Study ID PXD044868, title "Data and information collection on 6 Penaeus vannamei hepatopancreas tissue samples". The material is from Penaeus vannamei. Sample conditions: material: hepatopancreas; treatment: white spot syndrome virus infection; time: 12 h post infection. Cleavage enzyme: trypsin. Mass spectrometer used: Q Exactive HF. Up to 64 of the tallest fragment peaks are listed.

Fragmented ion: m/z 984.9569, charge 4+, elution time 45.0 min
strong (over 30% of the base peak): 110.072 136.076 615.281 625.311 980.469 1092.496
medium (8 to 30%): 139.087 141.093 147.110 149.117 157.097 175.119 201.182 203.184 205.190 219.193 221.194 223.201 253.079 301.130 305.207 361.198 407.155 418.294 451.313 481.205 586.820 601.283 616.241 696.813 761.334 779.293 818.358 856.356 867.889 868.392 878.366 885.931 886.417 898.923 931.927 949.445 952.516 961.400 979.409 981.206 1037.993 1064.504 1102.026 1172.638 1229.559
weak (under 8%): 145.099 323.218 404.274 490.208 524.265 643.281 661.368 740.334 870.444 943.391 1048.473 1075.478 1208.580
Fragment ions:
110.072 → imm H
136.076 → imm Y
175.119 → y1+
301.130 → internal HY
361.198 → y2+
407.155 → internal YEN
481.205 → b8-H2O++
490.208 → b8++
524.265 → y3+
586.820 → y6++
615.281 → b10++
616.241 → b5+
625.311 → y4+
696.813 → b11++
740.334 → y5+
761.334 → b12++
779.293 → b6+
818.358 → b13++
867.889 → b14++
868.392 → b14++ isotope
870.444 → y11++
878.366 → b7+
931.927 → b15++
961.400 → b8-H2O+
979.409 → b8+
980.469 → y13++
1037.993 → y14++
1064.504 → a9+
1075.478 → b9-NH3+
1092.496 → b9+
1102.026 → y15++
1172.638 → y6+
1208.580 → y17++
1229.559 → b10+
Potential peptides: {"NDRDDYVTIHYENVQDGYAYAFDK[+304.2054]DTYWR": 0.99}
Modified residues: an iTRAQ 8-plex tag on K24
Monoisotopic mass: 3935.7970 Da
Mass error: +0.4 ppm
Explained intensity: 65%
Backbone bonds with an ion: 19 of 28
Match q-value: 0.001
Source protein: Metalloendopeptidase (C7M84_020532, A0A3R7QAF3)
Position in protein: 166-194
Protein's organism: Penaeus vannamei
Precursor neutral mass: 3935.798 Da
Residues whose order the peaks leave open: N1-D5, G17-Y18, A19-D23